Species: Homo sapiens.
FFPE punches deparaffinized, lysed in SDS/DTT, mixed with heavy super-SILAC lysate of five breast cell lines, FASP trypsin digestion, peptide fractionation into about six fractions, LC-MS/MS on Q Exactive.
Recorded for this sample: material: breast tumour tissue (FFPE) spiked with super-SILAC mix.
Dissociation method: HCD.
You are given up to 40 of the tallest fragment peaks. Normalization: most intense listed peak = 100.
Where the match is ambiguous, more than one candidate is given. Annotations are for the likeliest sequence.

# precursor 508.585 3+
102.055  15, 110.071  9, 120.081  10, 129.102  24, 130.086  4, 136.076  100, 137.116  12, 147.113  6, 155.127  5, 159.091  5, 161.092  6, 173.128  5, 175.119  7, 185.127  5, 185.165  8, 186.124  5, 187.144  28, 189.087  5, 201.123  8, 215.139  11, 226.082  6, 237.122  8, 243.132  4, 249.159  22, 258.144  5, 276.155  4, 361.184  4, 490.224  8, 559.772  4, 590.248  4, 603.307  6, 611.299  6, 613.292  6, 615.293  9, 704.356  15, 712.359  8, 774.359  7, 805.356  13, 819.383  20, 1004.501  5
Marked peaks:
E immonium 102.055
Y immonium 136.076
int. GK 186.124
int. TL-CO 187.144
int. TL 215.139
int. LE 243.132
a2 249.159
y3 361.184
y4 490.224
y10++ 559.772
y5 603.307
y11-H2O++ 615.293
y6 704.356
y7 819.383
y9 1004.501
Peptide call: YLENGKDTLERAD
Confidence in the match: 0.99
Elemental formula: C64H102N18O25
Bonds covered: 7 of 12
Precursor neutral mass: 1522.733 Da
Residues the ladder does not order: Y1-E3, G5-K6, R11-D13